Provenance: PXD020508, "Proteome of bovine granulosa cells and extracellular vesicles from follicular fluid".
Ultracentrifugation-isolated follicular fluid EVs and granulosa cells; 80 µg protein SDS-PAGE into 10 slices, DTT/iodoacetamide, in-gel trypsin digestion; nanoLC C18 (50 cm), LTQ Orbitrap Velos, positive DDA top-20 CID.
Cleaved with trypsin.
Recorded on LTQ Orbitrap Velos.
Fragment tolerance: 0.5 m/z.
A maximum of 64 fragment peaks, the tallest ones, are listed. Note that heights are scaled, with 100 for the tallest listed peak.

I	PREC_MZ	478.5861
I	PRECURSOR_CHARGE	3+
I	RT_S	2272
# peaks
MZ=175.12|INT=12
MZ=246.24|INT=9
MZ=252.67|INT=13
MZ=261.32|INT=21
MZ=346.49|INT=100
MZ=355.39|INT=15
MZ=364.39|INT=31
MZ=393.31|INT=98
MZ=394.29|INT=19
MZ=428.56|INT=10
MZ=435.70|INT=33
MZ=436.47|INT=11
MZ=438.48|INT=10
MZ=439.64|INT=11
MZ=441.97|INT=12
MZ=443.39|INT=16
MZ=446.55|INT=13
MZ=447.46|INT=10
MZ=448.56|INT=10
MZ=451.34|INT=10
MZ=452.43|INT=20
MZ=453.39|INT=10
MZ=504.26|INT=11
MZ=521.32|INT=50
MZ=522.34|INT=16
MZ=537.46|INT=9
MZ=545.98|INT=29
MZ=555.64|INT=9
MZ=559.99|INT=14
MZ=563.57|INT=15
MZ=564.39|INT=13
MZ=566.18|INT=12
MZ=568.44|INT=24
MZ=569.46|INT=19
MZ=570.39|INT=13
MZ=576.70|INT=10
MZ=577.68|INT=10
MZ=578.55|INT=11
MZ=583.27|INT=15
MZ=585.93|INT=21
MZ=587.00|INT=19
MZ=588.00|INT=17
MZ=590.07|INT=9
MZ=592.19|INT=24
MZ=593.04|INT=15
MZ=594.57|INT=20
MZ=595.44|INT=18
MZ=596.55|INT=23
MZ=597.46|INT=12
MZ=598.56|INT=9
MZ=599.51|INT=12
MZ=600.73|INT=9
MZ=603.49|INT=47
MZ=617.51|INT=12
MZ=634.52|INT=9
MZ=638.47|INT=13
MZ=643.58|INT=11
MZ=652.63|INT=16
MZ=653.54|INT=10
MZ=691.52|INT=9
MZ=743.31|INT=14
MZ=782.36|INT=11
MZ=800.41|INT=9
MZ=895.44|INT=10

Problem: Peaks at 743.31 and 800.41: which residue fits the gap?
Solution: The gap is 57.10, which matches glycine (G), residue mass 57.02.

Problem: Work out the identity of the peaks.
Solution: 175.12 is y1, 246.24 is y2, 393.31 is y3, 521.32 is y4, 634.52 is y5, 691.52 is y6, 346.49 is y6^2, 545.98 is y9^2, 364.39 is y9^3, 603.49 is y10^2, 435.70 is y11^3, 743.31 is b6, 800.41 is b7, 394.29 is y3 iso1, 522.34 is y4 iso1

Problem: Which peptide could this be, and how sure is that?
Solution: EVDRNEGLKFAR (near certain)

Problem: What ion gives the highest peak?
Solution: m/z 346.49 is identified as y6^2, representing the last 6 residues (GLKFAR), charge 2+.

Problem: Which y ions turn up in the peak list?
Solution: y1, y2, y3, y4, y5, y6, y9, y10 and y11.

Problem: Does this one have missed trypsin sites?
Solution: No cut occurred after R4 and K9, so the count is 2.

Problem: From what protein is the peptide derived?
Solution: Ras-related protein Rab-18 (RAB18, Q0IIG8), residues 130 to 141.